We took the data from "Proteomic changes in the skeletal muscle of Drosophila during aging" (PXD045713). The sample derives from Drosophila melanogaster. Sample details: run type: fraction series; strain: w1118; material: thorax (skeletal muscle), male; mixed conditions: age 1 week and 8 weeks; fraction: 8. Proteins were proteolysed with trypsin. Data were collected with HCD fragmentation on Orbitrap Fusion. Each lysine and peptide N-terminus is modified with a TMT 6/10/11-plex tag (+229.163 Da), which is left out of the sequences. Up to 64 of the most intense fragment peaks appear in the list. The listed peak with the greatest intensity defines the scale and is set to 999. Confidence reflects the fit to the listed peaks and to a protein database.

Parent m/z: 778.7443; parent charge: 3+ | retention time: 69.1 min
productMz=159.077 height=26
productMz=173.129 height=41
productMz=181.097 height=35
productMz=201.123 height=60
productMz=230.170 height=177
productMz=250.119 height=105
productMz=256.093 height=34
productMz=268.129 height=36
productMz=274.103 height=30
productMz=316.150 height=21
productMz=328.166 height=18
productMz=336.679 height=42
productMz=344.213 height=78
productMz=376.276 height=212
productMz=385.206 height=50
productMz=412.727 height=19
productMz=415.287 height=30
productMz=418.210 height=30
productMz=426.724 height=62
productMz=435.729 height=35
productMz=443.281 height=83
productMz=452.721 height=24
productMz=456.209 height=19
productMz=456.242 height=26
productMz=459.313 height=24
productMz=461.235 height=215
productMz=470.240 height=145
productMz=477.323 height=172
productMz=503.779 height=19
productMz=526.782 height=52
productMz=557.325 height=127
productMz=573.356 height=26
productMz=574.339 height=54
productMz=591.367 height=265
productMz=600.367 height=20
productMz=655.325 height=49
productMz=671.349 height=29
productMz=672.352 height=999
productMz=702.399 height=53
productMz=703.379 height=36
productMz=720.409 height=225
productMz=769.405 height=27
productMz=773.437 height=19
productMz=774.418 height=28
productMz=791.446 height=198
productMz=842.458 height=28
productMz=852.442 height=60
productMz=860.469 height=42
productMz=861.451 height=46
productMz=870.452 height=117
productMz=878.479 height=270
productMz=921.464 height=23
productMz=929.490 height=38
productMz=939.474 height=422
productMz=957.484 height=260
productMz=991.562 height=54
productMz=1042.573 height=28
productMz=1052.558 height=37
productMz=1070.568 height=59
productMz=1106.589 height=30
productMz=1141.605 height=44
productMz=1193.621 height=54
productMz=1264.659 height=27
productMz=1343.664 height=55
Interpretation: NVNDPTSIASDLSAENTK
How sure: 0.99
Mods: only the fixed ones | Monoisotopic mass: 2333.2116 Da | Error: -0.2 ppm | Cleavages seen: 17 of 17 | Measured neutral mass: 2333.211 Da
Assigned peaks:
- y1, 376.276
- y2, 477.323
- y3, 591.367
- y4, 720.409
- y5, 791.446
- y6, 878.479
- y7, 991.562
- y8, 1106.589
- y9, 1193.621
- y10, 1264.659
- b1, 344.213
- b2, 443.281
- b3, 557.325
- b4, 672.352
- b5, 769.405
- b6, 870.452
- b7, 957.484
- b8, 1070.568
- b9, 1141.605
- b11, 1343.664
- y2-H2O, 459.313
- y3-H2O, 573.356
- y3-NH3, 574.339
- y4-H2O, 702.399
- y4-NH3, 703.379
- y5-H2O, 773.437
- y5-NH3, 774.418
- y6-H2O, 860.469
- y6-NH3, 861.451
- b4-NH3, 655.325
- b6-H2O, 852.442
- b7-H2O, 939.474
- b8-H2O, 1052.558
- a2, 415.287
- a6, 842.458
- a7, 929.490
- a8, 1042.573
- int(AS), 159.077
- int(SI-CO), 173.129
- int(SI), 201.123
- int(ASD-H2O), 256.093
- int(ASD), 274.103
- int(SDL), 316.150
- whole tag, 230.170